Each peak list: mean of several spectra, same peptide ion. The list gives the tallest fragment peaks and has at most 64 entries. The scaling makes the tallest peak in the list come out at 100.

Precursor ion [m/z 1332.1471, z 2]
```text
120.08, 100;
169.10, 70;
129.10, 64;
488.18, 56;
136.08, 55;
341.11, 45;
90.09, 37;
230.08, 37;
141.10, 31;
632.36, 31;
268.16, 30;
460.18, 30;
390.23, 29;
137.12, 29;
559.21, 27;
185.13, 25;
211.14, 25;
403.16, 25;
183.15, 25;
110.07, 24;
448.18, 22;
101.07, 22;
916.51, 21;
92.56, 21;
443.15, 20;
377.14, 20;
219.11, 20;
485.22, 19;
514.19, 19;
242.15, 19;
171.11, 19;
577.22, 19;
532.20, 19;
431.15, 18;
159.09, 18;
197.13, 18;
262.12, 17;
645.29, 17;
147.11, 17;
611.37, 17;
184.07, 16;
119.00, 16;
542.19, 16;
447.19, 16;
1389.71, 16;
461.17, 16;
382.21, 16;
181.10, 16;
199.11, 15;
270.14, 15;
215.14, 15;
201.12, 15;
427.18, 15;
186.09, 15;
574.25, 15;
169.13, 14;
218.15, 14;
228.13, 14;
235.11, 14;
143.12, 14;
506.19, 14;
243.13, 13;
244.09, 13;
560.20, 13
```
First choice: ENN(deam)FALPAVN(deam)CVGTDSINAVLETAAK
Reliability: likely
Other possibilities: EN(deam)NFALPAVN(deam)CVGTDSINAVLETAAK [long shot]
The fragments leave the site open.
From protein: Fructose-bisphosphate aldolase class 2 (fbaA, P0AB71) | Protein positions: 27-52 | Species: Escherichia coli
Marked peaks (best match): {"120.08": "immonium F", "129.10": "y1-H2O", "147.11": "y1", "201.12": "y2-NH3", "218.15": "y2", "244.09": "b2", "268.16": "internal PAV", "341.11": "b3-H2O", "377.14": "internal NN(deam)F", "390.23": "y4", "448.18": "internal NN(deam)FA", "488.18": "b4-H2O", "506.19": "b4", "559.21": "b5-H2O", "560.20": "b5-NH3", "577.22": "b5", "632.36": "y6", "916.51": "y9", "1389.71": "y14"}

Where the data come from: Sample origin: Escherichia coli. Frag. method: HCD.